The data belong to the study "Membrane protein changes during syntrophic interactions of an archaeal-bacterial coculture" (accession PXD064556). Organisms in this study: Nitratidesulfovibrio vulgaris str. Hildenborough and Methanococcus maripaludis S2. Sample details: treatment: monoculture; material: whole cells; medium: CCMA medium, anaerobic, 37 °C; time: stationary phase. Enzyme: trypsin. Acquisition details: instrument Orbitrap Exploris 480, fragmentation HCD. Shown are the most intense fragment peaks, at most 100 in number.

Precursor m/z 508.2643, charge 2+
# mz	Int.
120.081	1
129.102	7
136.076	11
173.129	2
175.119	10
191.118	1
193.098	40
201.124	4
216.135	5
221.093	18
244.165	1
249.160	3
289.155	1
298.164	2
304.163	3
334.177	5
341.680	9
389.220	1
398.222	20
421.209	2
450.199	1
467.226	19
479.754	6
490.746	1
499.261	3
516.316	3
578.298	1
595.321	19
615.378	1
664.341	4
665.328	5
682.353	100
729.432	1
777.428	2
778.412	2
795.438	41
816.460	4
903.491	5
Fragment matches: 175.119 -> y1 +R; 304.163 -> y2 +E; 467.226 -> y3 +Y; 595.321 -> y4 +K; 298.164 -> y4 2+; 682.353 -> y5 +S; 341.680 -> y5 2+; 795.438 -> y6 +I; 398.222 -> y6 2+; 479.754 -> y7 2+ +Y; 221.093 -> b2 +GY; 334.177 -> b3 +I; 421.209 -> b4 +S; 450.199 -> y3-NH3; 578.298 -> y4-NH3; 289.155 -> y4-H2O 2+; 664.341 -> y5-H2O; 665.328 -> y5-NH3; 777.428 -> y6-H2O; 778.412 -> y6-NH3; 389.220 -> y6-H2O 2+; 193.098 -> a2; 499.261 -> precursor-H2O 2+; 173.129 -> internal IS-CO; 201.124 -> internal IS; 216.135 -> internal SK; 136.076 -> Y immonium
Sequences that fit:
1. GYISKYER 99%
Formula: C46H70N12O14
Calculated mass: 1014.5134 Da
Precursor mass error: +0.6 ppm
Explained intensity: 92%
Bonds covered: 7 of 7
Protein: Small ribosomal subunit protein uS17 (rps17, Q6LXE4)
Observed mass: 1014.514 Da
Cleavage: one end was not made by the enzyme
Residues the ladder does not order: none